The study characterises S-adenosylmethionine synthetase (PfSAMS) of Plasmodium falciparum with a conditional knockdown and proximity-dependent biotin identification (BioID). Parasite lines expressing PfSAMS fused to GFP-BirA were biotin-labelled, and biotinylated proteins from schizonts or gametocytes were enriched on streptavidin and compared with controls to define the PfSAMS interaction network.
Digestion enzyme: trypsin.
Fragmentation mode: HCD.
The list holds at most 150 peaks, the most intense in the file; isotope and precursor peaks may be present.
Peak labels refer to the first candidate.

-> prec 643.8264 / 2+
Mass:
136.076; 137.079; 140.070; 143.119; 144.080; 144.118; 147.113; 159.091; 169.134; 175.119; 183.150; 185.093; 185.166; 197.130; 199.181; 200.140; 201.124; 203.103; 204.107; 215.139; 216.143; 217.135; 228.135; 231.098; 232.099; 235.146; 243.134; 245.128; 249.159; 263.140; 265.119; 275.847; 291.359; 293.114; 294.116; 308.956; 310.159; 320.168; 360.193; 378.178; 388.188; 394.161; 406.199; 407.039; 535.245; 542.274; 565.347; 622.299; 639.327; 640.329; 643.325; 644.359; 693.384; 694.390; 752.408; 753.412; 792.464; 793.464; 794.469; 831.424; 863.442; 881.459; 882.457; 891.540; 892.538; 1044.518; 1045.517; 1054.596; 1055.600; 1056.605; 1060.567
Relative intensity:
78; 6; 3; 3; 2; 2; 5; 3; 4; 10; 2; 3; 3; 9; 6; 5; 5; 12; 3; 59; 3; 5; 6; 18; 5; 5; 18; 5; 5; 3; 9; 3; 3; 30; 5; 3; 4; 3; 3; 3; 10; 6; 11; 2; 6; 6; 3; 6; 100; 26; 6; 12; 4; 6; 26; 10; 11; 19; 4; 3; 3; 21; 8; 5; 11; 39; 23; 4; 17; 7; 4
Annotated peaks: y1 (175.12) | y4 (542.27) | y5 (639.33) | y5++ (320.17) | y6 (752.41) | y7 (881.46) | y8 (1044.52) | b2 (243.13) | b3 (406.20) | b4 (535.25) | y3-NH3 (378.18) | y5-NH3 (622.30) | y7-H2O (863.44) | b3-H2O (388.19) | a2 (215.14) | int PF-CO (217.14) | int PF (245.13) | int YE-CO (265.12) | int YE (293.11) | Y immonium (136.08) | Y immonium 13C (137.08) | a2 13C (216.14) | int YE 13C (294.12) | y5 13C (640.33) | y6 13C (753.41) | y7 13C (882.46) | y8 13C (1045.52)
Match: EIYELPFYGR, 0.99
Modified residues: none | Elemental formula: C62H87N13O17 | Calculated monoisotopic mass: 1285.6343 Da | Precursor error: +3.1 ppm | Share of listed intensity explained: 68% | Cleavages seen: 6 of 9 | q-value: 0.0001 | Precursor neutral mass: 1285.638 Da